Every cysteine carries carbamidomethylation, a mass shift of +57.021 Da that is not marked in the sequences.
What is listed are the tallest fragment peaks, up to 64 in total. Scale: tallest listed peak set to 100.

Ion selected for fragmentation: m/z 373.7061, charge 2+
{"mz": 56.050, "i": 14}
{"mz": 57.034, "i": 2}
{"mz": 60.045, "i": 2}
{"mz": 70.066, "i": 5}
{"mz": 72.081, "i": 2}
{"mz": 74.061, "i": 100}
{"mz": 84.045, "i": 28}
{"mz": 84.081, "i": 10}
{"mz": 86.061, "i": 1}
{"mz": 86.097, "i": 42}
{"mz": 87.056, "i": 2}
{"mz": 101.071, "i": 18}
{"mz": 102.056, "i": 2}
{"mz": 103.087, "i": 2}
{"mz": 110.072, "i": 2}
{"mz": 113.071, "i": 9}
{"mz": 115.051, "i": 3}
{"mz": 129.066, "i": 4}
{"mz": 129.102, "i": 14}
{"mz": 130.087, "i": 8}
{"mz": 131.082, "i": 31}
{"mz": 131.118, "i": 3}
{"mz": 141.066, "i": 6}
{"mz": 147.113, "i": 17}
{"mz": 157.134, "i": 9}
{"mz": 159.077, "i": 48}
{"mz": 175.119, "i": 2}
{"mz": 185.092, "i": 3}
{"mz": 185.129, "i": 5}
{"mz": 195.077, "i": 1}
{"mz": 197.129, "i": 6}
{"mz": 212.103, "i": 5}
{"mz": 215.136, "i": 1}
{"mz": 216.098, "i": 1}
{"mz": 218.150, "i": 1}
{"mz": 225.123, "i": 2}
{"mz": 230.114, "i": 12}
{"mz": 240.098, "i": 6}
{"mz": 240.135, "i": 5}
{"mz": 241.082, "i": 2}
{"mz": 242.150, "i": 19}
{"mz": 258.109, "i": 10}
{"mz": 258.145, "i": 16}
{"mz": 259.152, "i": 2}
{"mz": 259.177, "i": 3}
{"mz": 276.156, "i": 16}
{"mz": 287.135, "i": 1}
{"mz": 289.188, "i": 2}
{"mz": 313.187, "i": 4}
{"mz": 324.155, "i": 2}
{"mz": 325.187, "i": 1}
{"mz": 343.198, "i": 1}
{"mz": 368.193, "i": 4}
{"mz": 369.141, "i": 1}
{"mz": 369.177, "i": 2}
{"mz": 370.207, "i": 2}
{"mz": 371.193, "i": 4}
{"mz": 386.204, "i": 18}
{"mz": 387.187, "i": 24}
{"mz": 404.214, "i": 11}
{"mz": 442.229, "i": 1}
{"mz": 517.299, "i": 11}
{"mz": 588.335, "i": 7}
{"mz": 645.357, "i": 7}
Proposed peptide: TGAIQEK - 0.99
Modifications: none
Elemental formula: C31H55N9O12
Theoretical neutral mass: 745.3970 Da
Precursor mass error: +0.8 ppm
Bonds covered: 6 of 6
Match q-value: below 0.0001
Source protein: Elongation factor P (efp, P64038)
Protein positions: 46-52
Protein's organism: Staphylococcus aureus
Precursor neutral mass: 745.398 Da
Residues whose order the peaks leave open: none
Fragment ions: 74.061 (a1+); 159.077 (b2+); 86.097 (Imm-L/I); 131.082 (a2+); 84.045 (Imm-E-H2O); 387.187 (y3-NH3+); 242.150 (internal IQ); 386.204 (y3-H2O+); 101.071 (Imm-Q); 147.113 (y1+); 258.145 (y2-H2O+); 276.156 (y2+); 129.102 (y1-H2O+); 230.114 (b3+); 517.299 (y4+); 404.214 (y3+); 258.109 (internal QE); 84.081 (Imm-K-NH3); 157.134 (internal AI-CO); 130.087 (y1-NH3+); 645.357 (y6+); 588.335 (y5+); 240.098 (internal QE-H2O); 141.066 (b2-H2O+); 185.129 (internal AI); 212.103 (b3-H2O+); 313.187 (internal AIQ); 129.066 (internal GA); 371.193 (internal IQE); 370.207 (internal GAIQ); 102.056 (Imm-E); 259.152 (y4++); 325.187 (b4-H2O+); 343.198 (b4+); 442.229 (internal AIQE)

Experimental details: The biological material was derived from Staphylococcus aureus. Sample conditions: strain: SA191REV (sequence type 239); material: cells; medium: LB. The protein sample was treated with trypsin for digestion. Acquired on Q Exactive HF.